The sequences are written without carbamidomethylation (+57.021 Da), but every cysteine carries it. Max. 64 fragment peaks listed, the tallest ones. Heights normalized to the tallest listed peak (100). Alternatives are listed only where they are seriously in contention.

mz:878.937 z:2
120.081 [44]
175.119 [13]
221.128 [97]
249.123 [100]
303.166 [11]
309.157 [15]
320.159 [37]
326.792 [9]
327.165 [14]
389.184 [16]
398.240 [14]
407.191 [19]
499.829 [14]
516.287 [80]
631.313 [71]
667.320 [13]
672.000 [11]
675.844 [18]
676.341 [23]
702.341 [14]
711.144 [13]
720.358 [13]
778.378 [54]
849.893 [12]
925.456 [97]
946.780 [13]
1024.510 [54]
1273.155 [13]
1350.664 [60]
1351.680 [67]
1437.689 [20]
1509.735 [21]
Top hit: TFASPTQVFFN(+0.98)GANVR
P(correct): 0.99
PTMs: deamidation on N11; Chemical formula: C80H117N21O24; Matched intensity: 79%; Backbone bonds with an ion: 9 of 15; Neutral mass: 1755.859 Da; Residues the ladder does not order: T1-F2, P5-Q7, G12-V15
Explained peaks:
* 249.123 = b2+
* 925.456 = y8+
* 221.128 = a2+
* 516.287 = y5+
* 631.313 = y6+
* 1350.664 = y12+
* 778.378 = y7+
* 1024.510 = y9+
* 120.081 = F immonium
* 320.159 = b3+
* 676.341 = y12++ 13C
* 1437.689 = y13+
* 407.191 = b4+
* 675.844 = y12++
* 389.184 = b4-H2O+
* 309.157 = internal PTQ-H2O
* 327.165 = internal PTQ
* 667.320 = y12-NH3++
* 175.119 = y1+

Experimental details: Material from Homo sapiens was analysed. Recorded for this sample: method: Q Exactive, LC-MS/MS. The method of fragmentation was HCD.